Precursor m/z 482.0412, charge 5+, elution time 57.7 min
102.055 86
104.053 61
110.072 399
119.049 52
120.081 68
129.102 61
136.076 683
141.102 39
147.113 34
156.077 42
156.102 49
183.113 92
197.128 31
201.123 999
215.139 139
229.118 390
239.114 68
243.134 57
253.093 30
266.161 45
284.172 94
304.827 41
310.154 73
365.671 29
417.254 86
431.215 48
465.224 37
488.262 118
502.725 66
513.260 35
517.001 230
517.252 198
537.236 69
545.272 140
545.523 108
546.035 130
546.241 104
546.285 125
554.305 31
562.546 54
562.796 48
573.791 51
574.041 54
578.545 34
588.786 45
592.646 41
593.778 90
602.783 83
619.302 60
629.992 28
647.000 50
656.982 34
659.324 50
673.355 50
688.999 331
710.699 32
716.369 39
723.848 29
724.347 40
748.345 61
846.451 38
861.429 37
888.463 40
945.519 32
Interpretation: IDIPSEHTSLHDSLIEMGFHK
Match probability: 99%
Could also be: -
Calculated mass: 2405.1685 Da; From protein: Uncharacterized N-acetyltransferase YitH (yitH, O06743); Precursor neutral mass: 2405.170 Da; Residues whose order the peaks leave open: I1-D2, P4-H11, D12-L14
Identified fragments: 102.055 immonium E | 104.053 immonium M | 110.072 immonium H | 120.081 immonium F | 129.102 y1-H2O+ | 147.113 y1+ | 201.123 a2+ | 215.139 IE-CO internal | 229.118 b2+ | 239.114 HT internal | 243.134 IE internal | 253.093 HD internal | 266.161 y2-H2O+ | 284.172 y2+ | 310.154 y5++ | 365.671 y6-H2O++ | 431.215 y7++ | 488.262 y4+ | 588.786 y10++ | 619.302 y5+ | 659.324 b18+++ | 688.999 y18+++ | 748.345 y6+ | 861.429 y7+

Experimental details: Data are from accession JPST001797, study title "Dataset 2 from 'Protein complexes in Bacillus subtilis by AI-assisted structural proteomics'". Source species: Bacillus subtilis subsp. subtilis str. 168. Experimental condition: strain: 168; material: cell debris (insoluble fraction); treatment: in-cell crosslinking with DSSO; fraction: SCX 14. enzyme=trypsin. The mass spectrometer used for acquisition was Q Exactive HF.